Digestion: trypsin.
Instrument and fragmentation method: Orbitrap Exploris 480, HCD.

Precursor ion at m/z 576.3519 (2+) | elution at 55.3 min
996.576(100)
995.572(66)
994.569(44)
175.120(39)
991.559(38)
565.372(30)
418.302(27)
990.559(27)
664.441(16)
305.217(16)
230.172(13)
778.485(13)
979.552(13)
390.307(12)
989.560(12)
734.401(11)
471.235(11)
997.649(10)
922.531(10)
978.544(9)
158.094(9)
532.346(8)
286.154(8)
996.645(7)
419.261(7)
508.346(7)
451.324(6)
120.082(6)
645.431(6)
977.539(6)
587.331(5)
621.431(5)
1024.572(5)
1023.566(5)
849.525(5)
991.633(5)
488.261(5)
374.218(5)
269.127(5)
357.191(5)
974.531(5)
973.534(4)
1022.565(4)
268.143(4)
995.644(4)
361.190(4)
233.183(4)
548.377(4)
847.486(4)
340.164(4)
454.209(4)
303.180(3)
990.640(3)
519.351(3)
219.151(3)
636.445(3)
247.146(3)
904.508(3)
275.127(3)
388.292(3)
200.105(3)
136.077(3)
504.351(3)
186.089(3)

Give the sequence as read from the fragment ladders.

A neutral mass of 1150.689 Da follows from the precursor at m/z 576.3519 with charge 2+.

y ladder, starting at 19.018 for water plus a proton, read from the C-terminus:
y1 175.120: +156.102 = R
y2 303.180: +128.060 = Q
y3 374.218: +71.038 = A
y4 488.261: +114.043 = N
y5 587.331: +99.070 = V
y6 734.401: +147.070 = F
Beyond the last y ion, up to the whole peptide (MH+): 417.30 = L/I with the terminal +304.21

b ions, from the N-terminus, starting at a proton (1.007):
b1 418.302: +417.295 = L/I with the terminal +304.21
b2 565.372: +147.070 = F
b3 664.441: +99.069 = V
b4 778.485: +114.044 = N
b5 849.525: +71.040 = A
From the final b ion to the whole peptide (MH+ minus water): 284.16 = maybe Q + R; order not shown

The spectrum is assigned to [TMTpro]-LFVNAQR, calculated mass 1150.678 Da. The masses do not tell L from I, so that choice is not read from the ladders.

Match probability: 99%
Fragment ions: {"175.120": "y1", "303.180": "y2", "374.218": "y3", "488.261": "y4", "587.331": "y5", "734.401": "y6", "418.302": "b1", "565.372": "b2", "664.441": "b3", "778.485": "b4", "849.525": "b5", "158.094": "y1-NH3", "286.154": "y2-NH3", "357.191": "y3-NH3", "471.235": "y4-NH3", "390.307": "a1", "636.445": "a3", "361.190": "int(FVN)", "120.082": "immonium F", "305.217": "cleaved tag"}